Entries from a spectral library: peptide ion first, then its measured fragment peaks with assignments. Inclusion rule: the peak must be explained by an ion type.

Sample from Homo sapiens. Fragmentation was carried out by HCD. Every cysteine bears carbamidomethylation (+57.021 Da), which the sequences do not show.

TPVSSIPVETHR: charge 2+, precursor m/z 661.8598
m/z:110.072 RelativeIntensity:69 annotation:imm H
m/z:158.093 RelativeIntensity:13 annotation:y1-NH3
m/z:169.134 RelativeIntensity:81 annotation:PV-CO internal
m/z:171.114 RelativeIntensity:113 annotation:a2
m/z:175.120 RelativeIntensity:117 annotation:y1
m/z:187.108 RelativeIntensity:13 annotation:VS internal
m/z:197.130 RelativeIntensity:77 annotation:PV internal
m/z:199.109 RelativeIntensity:106 annotation:b2
m/z:266.152 RelativeIntensity:42 annotation:PVS-H2O internal
m/z:280.166 RelativeIntensity:68 annotation:b3-H2O
m/z:284.162 RelativeIntensity:89 annotation:PVS internal
m/z:298.177 RelativeIntensity:125 annotation:b3
m/z:312.180 RelativeIntensity:13 annotation:y2
m/z:367.200 RelativeIntensity:44 annotation:b4-H2O
m/z:369.701 RelativeIntensity:15 annotation:y6(2+)
m/z:371.195 RelativeIntensity:14 annotation:PVSS internal
m/z:385.209 RelativeIntensity:20 annotation:b4
m/z:413.230 RelativeIntensity:78 annotation:y3
m/z:454.232 RelativeIntensity:116 annotation:b5-H2O
m/z:472.239 RelativeIntensity:18 annotation:b5
m/z:542.272 RelativeIntensity:42 annotation:y4
m/z:564.282 RelativeIntensity:14 annotation:PVETH internal
m/z:567.318 RelativeIntensity:55 annotation:b6-H2O
m/z:641.340 RelativeIntensity:18 annotation:y5
m/z:720.384 RelativeIntensity:16 annotation:y6-H2O
m/z:721.366 RelativeIntensity:51 annotation:y6-NH3
m/z:738.393 RelativeIntensity:999 annotation:y6
m/z:851.484 RelativeIntensity:105 annotation:y7
m/z:938.510 RelativeIntensity:154 annotation:y8
m/z:1007.525 RelativeIntensity:15 annotation:y9-H2O
m/z:1008.525 RelativeIntensity:16 annotation:y9-NH3
m/z:1025.545 RelativeIntensity:319 annotation:y9
m/z:1124.616 RelativeIntensity:95 annotation:y10
Reliability: near certain, 99%

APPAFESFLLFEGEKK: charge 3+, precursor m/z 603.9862
m/z:120.081 RelativeIntensity:736 annotation:imm F
m/z:129.102 RelativeIntensity:369 annotation:y1-H2O
m/z:130.087 RelativeIntensity:57 annotation:y1-NH3
m/z:141.102 RelativeIntensity:999 annotation:a2
m/z:147.113 RelativeIntensity:76 annotation:y1
m/z:169.097 RelativeIntensity:698 annotation:b2
m/z:187.072 RelativeIntensity:50 annotation:EG internal
m/z:191.118 RelativeIntensity:57 annotation:AF-CO internal
m/z:207.113 RelativeIntensity:622 annotation:SF-CO internal
m/z:219.113 RelativeIntensity:42 annotation:AF internal
m/z:233.165 RelativeIntensity:57 annotation:FL-CO internal
m/z:235.107 RelativeIntensity:195 annotation:SF internal
m/z:249.125 RelativeIntensity:80 annotation:FE-CO internal
m/z:257.197 RelativeIntensity:22 annotation:y2-H2O
m/z:261.160 RelativeIntensity:42 annotation:FL internal
m/z:266.149 RelativeIntensity:73 annotation:b3
m/z:275.208 RelativeIntensity:174 annotation:y2
m/z:277.119 RelativeIntensity:142 annotation:FE internal
m/z:316.165 RelativeIntensity:156 annotation:PAF internal
m/z:334.139 RelativeIntensity:48 annotation:FEG internal
m/z:346.138 RelativeIntensity:44 annotation:FES-H2O internal
m/z:364.149 RelativeIntensity:26 annotation:FES internal
m/z:413.220 RelativeIntensity:46 annotation:PPAF internal
m/z:445.208 RelativeIntensity:117 annotation:PAFE internal
m/z:461.272 RelativeIntensity:212 annotation:y4
m/z:532.241 RelativeIntensity:61 annotation:PAFES internal
m/z:542.260 RelativeIntensity:59 annotation:PPAFE internal
m/z:572.305 RelativeIntensity:62 annotation:y5-H2O
m/z:590.314 RelativeIntensity:180 annotation:y5
m/z:629.293 RelativeIntensity:57 annotation:PPAFES internal
m/z:679.308 RelativeIntensity:22 annotation:PAFESF internal
m/z:719.369 RelativeIntensity:23 annotation:y6-H2O
m/z:737.383 RelativeIntensity:382 annotation:y6
m/z:847.398 RelativeIntensity:43 annotation:b8
m/z:850.467 RelativeIntensity:218 annotation:y7
m/z:963.549 RelativeIntensity:117 annotation:y8
m/z:1110.622 RelativeIntensity:60 annotation:y9
m/z:1197.648 RelativeIntensity:152 annotation:y10
m/z:1326.683 RelativeIntensity:56 annotation:y11
m/z:1473.752 RelativeIntensity:54 annotation:y12
m/z:1474.749 RelativeIntensity:58 annotation:y12+i
Reliability: near certain, 99%

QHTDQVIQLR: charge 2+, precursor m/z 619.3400
m/z:110.072 RelativeIntensity:117 annotation:imm H
m/z:158.092 RelativeIntensity:40 annotation:y1-NH3
m/z:175.119 RelativeIntensity:392 annotation:y1
m/z:228.135 RelativeIntensity:70 annotation:QV internal
m/z:244.093 RelativeIntensity:269 annotation:DQ internal
m/z:248.114 RelativeIntensity:324 annotation:b2-H2O
m/z:249.099 RelativeIntensity:509 annotation:b2-NH3
m/z:266.124 RelativeIntensity:115 annotation:b2
m/z:288.204 RelativeIntensity:85 annotation:y2
m/z:350.145 RelativeIntensity:184 annotation:b3-NH3
m/z:416.262 RelativeIntensity:311 annotation:y3
m/z:464.192 RelativeIntensity:57 annotation:b4-H2O
m/z:465.175 RelativeIntensity:94 annotation:b4-NH3
m/z:529.345 RelativeIntensity:212 annotation:y4
m/z:610.330 RelativeIntensity:999 annotation:prec-H2O(2+)
m/z:628.416 RelativeIntensity:227 annotation:y5
m/z:692.304 RelativeIntensity:196 annotation:b6-NH3
m/z:739.449 RelativeIntensity:67 annotation:y6-NH3
m/z:756.477 RelativeIntensity:580 annotation:y6
m/z:871.509 RelativeIntensity:367 annotation:y7
m/z:954.534 RelativeIntensity:98 annotation:y8-H2O
m/z:972.549 RelativeIntensity:964 annotation:y8
Reliability: near certain, 99%

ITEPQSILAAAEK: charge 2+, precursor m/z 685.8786
m/z:129.102 RelativeIntensity:21 annotation:y1-H2O
m/z:147.113 RelativeIntensity:47 annotation:y1
m/z:187.144 RelativeIntensity:143 annotation:a2
m/z:197.128 RelativeIntensity:468 annotation:b2-H2O
m/z:203.102 RelativeIntensity:24 annotation:TE-CO internal
m/z:213.086 RelativeIntensity:64 annotation:TE-H2O internal
m/z:215.139 RelativeIntensity:139 annotation:b2
m/z:226.118 RelativeIntensity:195 annotation:PQ internal
m/z:231.098 RelativeIntensity:41 annotation:TE internal
m/z:258.145 RelativeIntensity:25 annotation:y2-H2O
m/z:276.155 RelativeIntensity:50 annotation:y2
m/z:295.140 RelativeIntensity:25 annotation:PQS-H2O internal
m/z:313.150 RelativeIntensity:56 annotation:PQS internal
m/z:326.171 RelativeIntensity:260 annotation:b3-H2O
m/z:344.180 RelativeIntensity:25 annotation:b3
m/z:347.192 RelativeIntensity:82 annotation:y3
m/z:418.229 RelativeIntensity:99 annotation:y4
m/z:426.234 RelativeIntensity:36 annotation:PQSI internal
m/z:456.760 RelativeIntensity:47 annotation:y9-H2O(2+)
m/z:465.766 RelativeIntensity:17 annotation:y9(2+)
m/z:489.266 RelativeIntensity:197 annotation:y5
m/z:505.288 RelativeIntensity:61 annotation:y10-H2O(2+)
m/z:505.781 RelativeIntensity:121 annotation:y10-NH3(2+)
m/z:514.293 RelativeIntensity:999 annotation:y10(2+)
m/z:539.320 RelativeIntensity:22 annotation:PQSIL internal
m/z:602.350 RelativeIntensity:328 annotation:y6
m/z:610.358 RelativeIntensity:29 annotation:PQSILA internal
m/z:620.331 RelativeIntensity:15 annotation:y12-H2O(2+)
m/z:715.434 RelativeIntensity:117 annotation:y7
m/z:802.465 RelativeIntensity:360 annotation:y8
m/z:930.525 RelativeIntensity:111 annotation:y9
m/z:1010.553 RelativeIntensity:19 annotation:y10-NH3
m/z:1027.578 RelativeIntensity:831 annotation:y10
m/z:1138.609 RelativeIntensity:30 annotation:y11-H2O
m/z:1156.617 RelativeIntensity:153 annotation:y11
m/z:1257.675 RelativeIntensity:68 annotation:y12
Reliability: near certain, 99%